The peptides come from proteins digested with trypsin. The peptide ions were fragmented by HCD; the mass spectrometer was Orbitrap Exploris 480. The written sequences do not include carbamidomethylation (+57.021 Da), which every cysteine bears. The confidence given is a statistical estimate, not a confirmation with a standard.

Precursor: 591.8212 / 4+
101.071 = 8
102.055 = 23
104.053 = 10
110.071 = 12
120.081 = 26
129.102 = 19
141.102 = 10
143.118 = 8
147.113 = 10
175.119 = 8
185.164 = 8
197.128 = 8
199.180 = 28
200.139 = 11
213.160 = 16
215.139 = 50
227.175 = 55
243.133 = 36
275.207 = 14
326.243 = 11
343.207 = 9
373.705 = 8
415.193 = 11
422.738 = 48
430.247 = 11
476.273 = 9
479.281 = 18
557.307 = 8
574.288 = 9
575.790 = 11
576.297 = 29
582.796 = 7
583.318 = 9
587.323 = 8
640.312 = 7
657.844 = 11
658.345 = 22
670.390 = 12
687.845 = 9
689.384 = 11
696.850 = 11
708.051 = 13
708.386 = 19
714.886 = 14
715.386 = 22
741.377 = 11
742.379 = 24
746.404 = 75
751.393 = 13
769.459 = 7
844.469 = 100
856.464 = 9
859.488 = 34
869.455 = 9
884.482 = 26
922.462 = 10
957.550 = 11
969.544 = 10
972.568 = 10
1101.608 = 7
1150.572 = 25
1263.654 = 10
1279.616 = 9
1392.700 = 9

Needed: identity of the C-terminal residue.
Lysine, K.

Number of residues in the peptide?
Residue count: 22.

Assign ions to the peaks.
147.113 y1 +K, 275.207 y2 +K, 576.297 y5 +GED, 689.384 y6 +L, 746.404 y7 +G, 373.705 y7^2, 859.488 y8 +L, 430.247 y8^2, 972.568 y9 +I, 1101.608 y10 +E, 751.393 y14^2, 869.455 y16^2 +HV, 708.051 y20^3, 243.133 b2 +IE, 582.796 b11^2, 1263.654 b12 +V, 1392.700 b13 +E, 696.850 b13^2, 129.102 y1-H2O, 742.379 y14-H2O^2, 687.845 b13-H2O^2, 215.139 a2, 587.323 prec-H2O^4, 102.055 imm(E), 110.071 imm(H), 708.386 y20^3 13C

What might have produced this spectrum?
IETGIIHVGDEVEILGLGEDKK
Posterior probability: 90%
Not ruled out: IETGVIHVGDEIEILGLGEDKK (prob. 10%)

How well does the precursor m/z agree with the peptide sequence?
With a calculated m/z of 591.8219, the error comes to -1.1 ppm.

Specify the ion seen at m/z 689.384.
mz=689.384; ion=y6; description=the last 6 residues (LGEDKK), charge 1+

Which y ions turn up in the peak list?
y1, y2, y5, y6, y7, y8, y9, y10, y14, y16 and y20.